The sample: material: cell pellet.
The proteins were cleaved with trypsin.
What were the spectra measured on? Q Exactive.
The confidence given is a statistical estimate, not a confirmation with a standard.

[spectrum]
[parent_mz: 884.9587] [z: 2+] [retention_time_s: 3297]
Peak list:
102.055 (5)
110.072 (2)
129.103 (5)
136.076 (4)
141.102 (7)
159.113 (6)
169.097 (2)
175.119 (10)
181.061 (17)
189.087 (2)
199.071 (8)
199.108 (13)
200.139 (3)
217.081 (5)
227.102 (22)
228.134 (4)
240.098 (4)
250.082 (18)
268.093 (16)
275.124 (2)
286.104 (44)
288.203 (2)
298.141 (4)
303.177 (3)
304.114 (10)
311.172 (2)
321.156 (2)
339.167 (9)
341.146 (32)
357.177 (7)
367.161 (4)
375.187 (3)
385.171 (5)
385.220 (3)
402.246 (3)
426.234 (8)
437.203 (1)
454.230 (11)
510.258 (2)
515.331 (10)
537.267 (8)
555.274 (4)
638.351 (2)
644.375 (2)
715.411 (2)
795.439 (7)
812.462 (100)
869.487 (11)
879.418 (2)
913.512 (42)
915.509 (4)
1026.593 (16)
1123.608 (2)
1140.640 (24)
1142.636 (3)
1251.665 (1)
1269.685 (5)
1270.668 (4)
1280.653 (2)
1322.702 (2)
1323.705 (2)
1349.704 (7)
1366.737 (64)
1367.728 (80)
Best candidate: ESSVPENLTPAELNLR
Conf.: almost certain
PTMs: none
Chemical formula: C75H125N21O28
Calculated mass: 1767.9003 Da
Precursor mass error: +1.4 ppm
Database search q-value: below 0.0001
Protein match: Uncharacterized protein (TPHV1_510029, A0A0B7GZA2)
Position in protein: 26-41
Observed mass: 1767.903 Da
Residues whose order the peaks leave open: E1-S2
Marked peaks: a1 at 102.055; int(PA-CO) at 141.102; int(PA) at 169.097; y1 at 175.119; a2 at 189.087; b2-H2O at 199.071; int(TP) at 199.108; int(NL-CO) at 200.139; b2 at 217.081; int(PE) at 227.102; int(NL) at 228.134; b3-H2O at 286.104; y2 at 288.203; int(PAE) at 298.141; b3 at 304.114; int(ENL-H2O) at 339.167; int(PEN) at 341.146; int(ENL) at 357.177; b4-H2O at 385.171; y3-NH3 at 385.220; y3 at 402.246; int(NLTP) at 426.234; int(PENL) at 454.230; y4 at 515.331; int(PENLT) at 555.274; int(PAELNL) at 638.351; y5 at 644.375; y6 at 715.411; y7-NH3 at 795.439; y7 at 812.462; y8 at 913.512; y9 at 1026.593; y10-NH3 at 1123.608; y10 at 1140.640; y11-H2O at 1251.665; y11 at 1269.685; y12-NH3 at 1349.704; y12 at 1366.737